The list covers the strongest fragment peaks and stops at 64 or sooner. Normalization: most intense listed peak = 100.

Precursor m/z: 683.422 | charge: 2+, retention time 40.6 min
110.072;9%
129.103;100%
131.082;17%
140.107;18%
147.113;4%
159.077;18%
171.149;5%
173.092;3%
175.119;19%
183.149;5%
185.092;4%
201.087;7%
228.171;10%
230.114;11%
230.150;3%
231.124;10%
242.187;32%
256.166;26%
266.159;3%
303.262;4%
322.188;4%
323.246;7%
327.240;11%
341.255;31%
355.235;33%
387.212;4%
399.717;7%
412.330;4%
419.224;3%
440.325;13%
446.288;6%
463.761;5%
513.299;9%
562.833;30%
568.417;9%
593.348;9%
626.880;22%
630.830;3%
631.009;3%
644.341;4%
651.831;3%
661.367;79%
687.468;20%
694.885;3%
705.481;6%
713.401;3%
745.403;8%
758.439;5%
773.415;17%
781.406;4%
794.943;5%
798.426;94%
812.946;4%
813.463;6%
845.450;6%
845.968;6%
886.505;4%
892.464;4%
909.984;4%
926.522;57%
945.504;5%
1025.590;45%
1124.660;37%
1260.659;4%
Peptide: IKVVKHPIFER
Match probability: 0.98
Also possible: none
Modified residues: none
Elemental formula: C65H108N18O14
Explained intensity: 60%
Protein: DnaJ homolog subfamily B member 11 (DNAJB11, Q9UBS4)
Taxon: Homo sapiens
Precursor neutral mass: 1364.829 Da
Residues the ladder does not order: P7-E10
Labelled peaks:
- y6, 798.426
- y5, 661.367
- y7, 926.522
- y8, 1025.590
- y9, 1124.660
- b2, 242.187
- b3, 341.255
- y9 2+, 562.833
- y10 2+, 626.880
- b6-H2O, 687.468
- y1, 175.119
- b4, 440.325
- int. KVV, 327.240
- int. KV, 228.171
- b5, 568.417
- y8 2+, 513.299
- imm H, 110.072
- b3-H2O, 323.246
- y6 2+, 399.717
- b6, 705.481
- y7 2+, 463.761
- y5-NH3, 644.341
- a4, 412.330
- y6-NH3, 781.406
- int. KH, 266.159

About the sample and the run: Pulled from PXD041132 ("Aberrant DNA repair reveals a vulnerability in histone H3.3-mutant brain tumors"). Sample species: Homo sapiens. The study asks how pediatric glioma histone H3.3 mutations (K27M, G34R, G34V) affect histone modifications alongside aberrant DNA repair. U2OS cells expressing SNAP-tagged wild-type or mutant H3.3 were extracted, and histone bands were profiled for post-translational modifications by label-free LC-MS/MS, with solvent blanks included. Recorded for this sample: strain: U2OS; material: cells (histone gel bands from total extract). Digestion protease: trypsin. Peptides were fragmented with HCD and the spectra were recorded on Q Exactive HF.